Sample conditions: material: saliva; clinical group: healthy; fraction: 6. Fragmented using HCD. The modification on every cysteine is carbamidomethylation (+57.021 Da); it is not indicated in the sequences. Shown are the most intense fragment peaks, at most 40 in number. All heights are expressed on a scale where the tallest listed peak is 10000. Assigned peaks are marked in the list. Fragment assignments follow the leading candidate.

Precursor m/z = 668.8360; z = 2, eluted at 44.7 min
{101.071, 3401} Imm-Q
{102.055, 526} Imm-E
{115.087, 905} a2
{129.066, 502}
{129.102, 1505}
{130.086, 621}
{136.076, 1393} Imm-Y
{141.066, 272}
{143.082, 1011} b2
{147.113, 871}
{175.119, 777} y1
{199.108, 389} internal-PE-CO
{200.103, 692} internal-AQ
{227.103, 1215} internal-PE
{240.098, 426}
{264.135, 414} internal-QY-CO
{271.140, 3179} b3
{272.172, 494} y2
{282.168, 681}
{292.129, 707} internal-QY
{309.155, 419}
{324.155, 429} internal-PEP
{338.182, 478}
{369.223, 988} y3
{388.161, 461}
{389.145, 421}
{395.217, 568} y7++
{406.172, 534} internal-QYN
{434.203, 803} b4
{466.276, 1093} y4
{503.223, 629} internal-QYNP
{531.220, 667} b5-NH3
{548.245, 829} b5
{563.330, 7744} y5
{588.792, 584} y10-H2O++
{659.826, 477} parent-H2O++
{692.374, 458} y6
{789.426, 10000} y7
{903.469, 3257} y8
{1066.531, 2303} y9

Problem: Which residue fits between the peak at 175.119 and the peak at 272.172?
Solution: The difference is 97.053, which corresponds to proline (P), residue mass 97.053.

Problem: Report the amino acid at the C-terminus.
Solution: Residue: arginine (R).

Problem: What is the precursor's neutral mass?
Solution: With 1.00728 as the proton mass, (m/z − 1.00728) × 2 = 1335.657 Da.

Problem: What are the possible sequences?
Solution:
1) AAQYNPEPPPPR - firm

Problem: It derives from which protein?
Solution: Calpain small subunit 1 (CAPNS1, P04632), residues 73 to 84.

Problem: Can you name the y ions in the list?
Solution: y1, y2, y3, y4, y5, y6, y7, y8 and y9.